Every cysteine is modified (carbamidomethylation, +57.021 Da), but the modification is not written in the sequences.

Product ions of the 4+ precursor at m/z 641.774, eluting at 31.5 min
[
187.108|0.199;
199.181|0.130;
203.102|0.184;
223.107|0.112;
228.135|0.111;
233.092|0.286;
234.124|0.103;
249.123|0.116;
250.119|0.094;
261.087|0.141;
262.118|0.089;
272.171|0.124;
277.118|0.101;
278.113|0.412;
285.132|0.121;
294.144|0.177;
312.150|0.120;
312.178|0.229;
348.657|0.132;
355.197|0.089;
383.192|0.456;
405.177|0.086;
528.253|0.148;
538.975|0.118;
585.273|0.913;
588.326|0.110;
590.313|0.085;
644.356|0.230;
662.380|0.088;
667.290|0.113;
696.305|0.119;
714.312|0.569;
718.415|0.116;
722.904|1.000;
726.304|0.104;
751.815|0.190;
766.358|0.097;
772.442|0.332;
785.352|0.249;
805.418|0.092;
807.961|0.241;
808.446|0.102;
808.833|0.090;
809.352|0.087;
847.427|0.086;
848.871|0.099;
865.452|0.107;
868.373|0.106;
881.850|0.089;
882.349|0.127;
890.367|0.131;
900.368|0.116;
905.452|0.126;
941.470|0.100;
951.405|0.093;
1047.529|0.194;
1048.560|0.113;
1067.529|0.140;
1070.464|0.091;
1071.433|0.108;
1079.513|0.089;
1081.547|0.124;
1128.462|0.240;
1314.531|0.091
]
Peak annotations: 250.119 = a_2; 261.087 = b_2-NH3; 278.113 = b_2; 312.178 = y_2; 348.657 = y_6-H2O²⁺; 405.177 = int FEQ; 528.253 = y_4; 585.273 = y_5; 696.305 = y_6-H2O; 714.312 = y_6; 726.304 = y_13²⁺; 785.352 = y_7; 868.373 = y_15²⁺; 881.850 = b_14-NH3²⁺; 882.349 = b_14-NH3²⁺ 13C; 890.367 = b_14²⁺; 900.368 = y_8; 1070.464 = y_18²⁺; 1071.433 = y_10; 1128.462 = y_11; 1314.531 = y_12
Plausible peptides:
  YNFEQFHFHWGGNDAEGSEHR, probability 99%
PTMs: none
Molecular formula: C115H146N34O35
Calculated mass: 2563.0690 Da
Share of listed intensity explained: 38%
Cleavages seen: 13 of 20
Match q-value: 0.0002

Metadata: Taxon: Pocillopora acuta. Proteolytic enzyme: trypsin. Run on Q Exactive HF, fragmented with HCD.